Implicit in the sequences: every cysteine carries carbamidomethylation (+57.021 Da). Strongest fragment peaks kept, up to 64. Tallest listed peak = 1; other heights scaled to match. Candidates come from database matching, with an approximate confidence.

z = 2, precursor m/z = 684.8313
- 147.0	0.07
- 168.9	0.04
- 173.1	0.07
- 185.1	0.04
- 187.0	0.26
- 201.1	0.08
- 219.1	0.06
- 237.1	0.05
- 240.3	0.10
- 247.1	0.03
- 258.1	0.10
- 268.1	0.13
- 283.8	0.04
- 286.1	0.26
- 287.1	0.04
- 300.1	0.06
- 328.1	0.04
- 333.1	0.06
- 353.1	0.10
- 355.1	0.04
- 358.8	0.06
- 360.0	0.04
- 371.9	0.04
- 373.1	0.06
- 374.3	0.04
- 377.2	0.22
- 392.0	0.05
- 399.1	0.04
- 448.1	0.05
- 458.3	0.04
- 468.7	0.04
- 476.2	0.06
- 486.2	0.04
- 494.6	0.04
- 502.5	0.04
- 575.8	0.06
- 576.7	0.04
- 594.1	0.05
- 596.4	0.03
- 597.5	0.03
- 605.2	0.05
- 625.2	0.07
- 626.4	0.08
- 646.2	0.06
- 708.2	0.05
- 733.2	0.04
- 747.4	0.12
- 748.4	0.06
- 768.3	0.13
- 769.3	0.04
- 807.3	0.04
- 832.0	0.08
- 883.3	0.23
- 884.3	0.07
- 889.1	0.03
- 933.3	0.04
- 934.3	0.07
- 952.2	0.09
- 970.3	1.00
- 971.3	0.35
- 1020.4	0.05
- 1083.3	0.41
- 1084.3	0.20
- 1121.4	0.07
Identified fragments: 147.0 [y1 +K], 377.2 [y3 +TE], 476.2 [y4 +V], 605.2 [y5 +E], 768.3 [y6 +Y], 883.3 [y7 +D], 970.3 [y8 +S], 1083.3 [y9 +I], 187.0 [b2 +EG], 286.1 [b3 +V], 399.1 [b4 +I], 486.2 [b5 +S], 360.0 [y3-NH3], 168.9 [b2-H2O], 268.1 [b3-H2O], 258.1 [a3 or y2-H2O], 769.3 [y6 isotope], 884.3 [y7 isotope], 971.3 [y8 isotope], 1084.3 [y9 isotope]
Ranked matches:
  EGVISDYEVTEK 99%
Calculated monoisotopic mass: 1367.6456 Da
Precursor error: +1.8 ppm
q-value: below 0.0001
Source protein: Cell shape-determining protein MreB (mreB, D6GR72)
Taxon: Filifactor alocis

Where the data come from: Species of origin: Filifactor alocis. Recorded for this sample: material: cells; medium: fastidious anaerobe agar; time: 3 days; extract: tryptic digest (PreOmics iST). Digested with trypsin. How were the spectra acquired? On Orbitrap Fusion, using HCD. Fragment masses are of low resolution, good to about 0.5 m/z.